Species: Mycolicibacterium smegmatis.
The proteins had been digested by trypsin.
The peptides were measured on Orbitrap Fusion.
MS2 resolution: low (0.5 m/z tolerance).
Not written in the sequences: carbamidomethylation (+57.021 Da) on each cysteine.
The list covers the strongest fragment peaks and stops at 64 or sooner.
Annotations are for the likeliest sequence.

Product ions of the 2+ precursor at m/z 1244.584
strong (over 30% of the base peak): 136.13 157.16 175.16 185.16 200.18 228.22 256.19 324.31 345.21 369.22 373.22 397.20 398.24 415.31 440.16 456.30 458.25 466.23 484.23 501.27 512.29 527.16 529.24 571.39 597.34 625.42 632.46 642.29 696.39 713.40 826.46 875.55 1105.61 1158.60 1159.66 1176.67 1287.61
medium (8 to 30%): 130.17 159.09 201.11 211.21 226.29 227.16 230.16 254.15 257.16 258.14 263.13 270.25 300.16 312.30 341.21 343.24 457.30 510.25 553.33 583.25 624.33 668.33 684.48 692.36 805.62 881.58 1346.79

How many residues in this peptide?
21 residues long.

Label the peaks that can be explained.
y1 +R = 175.16, y3 +PT = 373.22, y4 +Q = 501.27, y5 +M = 632.46, y7 +GW = 875.55, y9 +PW = 1158.60, y10 +E = 1287.61, b2 +AI = 185.16, b3 +A = 256.19, b4 +L = 369.22, b5 +D = 484.23, b7 +DN = 713.40, b8 +L = 826.46, y2-H2O = 258.14, b5-H2O = 466.23, a2 = 157.16, a3 = 228.22, a4 = 341.21, a5 = 456.30, imm(Y) = 136.13, imm(W) = 159.09, y9 13C = 1159.66

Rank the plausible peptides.
AIALDDNLPYDEPWGWMQPTR (99%)

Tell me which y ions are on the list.
y1, y3, y4, y5, y7, y9 and y10.

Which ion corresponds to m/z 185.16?
The peak at m/z 185.16 belongs to b2, i.e. the first 2 residues (AI), charge 1+.

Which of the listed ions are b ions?
b2, b3, b4, b5, b7 and b8.

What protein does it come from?
Tetratricopeptide TPR_2 (MSMEI_3492, I7FER1), residues 463 to 483; number of other genes with the same peptide: 1.